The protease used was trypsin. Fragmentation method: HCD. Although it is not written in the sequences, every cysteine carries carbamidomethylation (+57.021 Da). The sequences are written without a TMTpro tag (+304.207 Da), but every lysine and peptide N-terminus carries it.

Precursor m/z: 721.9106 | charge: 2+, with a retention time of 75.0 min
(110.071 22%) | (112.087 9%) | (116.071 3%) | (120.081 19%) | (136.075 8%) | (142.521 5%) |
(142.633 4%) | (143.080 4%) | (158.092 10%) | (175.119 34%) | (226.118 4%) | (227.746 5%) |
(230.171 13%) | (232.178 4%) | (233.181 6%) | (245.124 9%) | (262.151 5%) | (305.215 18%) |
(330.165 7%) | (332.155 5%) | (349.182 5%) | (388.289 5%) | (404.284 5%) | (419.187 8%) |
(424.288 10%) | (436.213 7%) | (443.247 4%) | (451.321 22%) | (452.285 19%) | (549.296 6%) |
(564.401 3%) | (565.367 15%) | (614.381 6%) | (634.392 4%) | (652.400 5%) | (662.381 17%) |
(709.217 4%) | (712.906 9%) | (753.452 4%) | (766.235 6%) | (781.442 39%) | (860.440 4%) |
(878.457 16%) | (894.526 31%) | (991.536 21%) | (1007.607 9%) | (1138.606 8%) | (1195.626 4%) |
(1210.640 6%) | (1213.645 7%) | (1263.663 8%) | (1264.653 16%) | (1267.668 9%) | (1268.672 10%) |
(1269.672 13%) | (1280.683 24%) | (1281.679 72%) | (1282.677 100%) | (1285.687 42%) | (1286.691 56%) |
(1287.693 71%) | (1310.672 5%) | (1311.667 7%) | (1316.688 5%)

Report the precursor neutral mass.
Multiplying (m/z − 1.00728) by 2 gives a neutral mass of 1441.807 Da.

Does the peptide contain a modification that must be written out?
No, there is none to report.

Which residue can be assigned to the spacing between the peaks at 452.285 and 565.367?
A difference of 113.082 is observed; it matches leucine or isoleucine (L/I), residue mass 113.084.

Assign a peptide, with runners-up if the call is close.
FISEIISSSR (high, 99%)

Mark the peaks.
175.119 y1, 262.151 y2, 349.182 y3, 436.213 y4, 549.296 y5, 662.381 y6, 878.457 y8, 991.536 y9, 452.285 b1, 565.367 b2, 652.400 b3, 781.442 b4, 894.526 b5, 1007.607 b6, 158.092 y1-NH3, 245.124 y2-NH3, 332.155 y3-NH3, 419.187 y4-NH3, 860.440 y8-H2O, 634.392 b3-H2O, 424.288 a1, 712.906 p-H2O++, 330.165 internal ISE, 443.247 internal ISEI, 112.087 R-NH3 immonium, 120.081 F immonium, 305.215 cleaved tag

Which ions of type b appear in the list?
b1, b2, b3, b4, b5 and b6.

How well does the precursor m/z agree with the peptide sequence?
The m/z calculates to 721.9123, so the error is -2.4 ppm.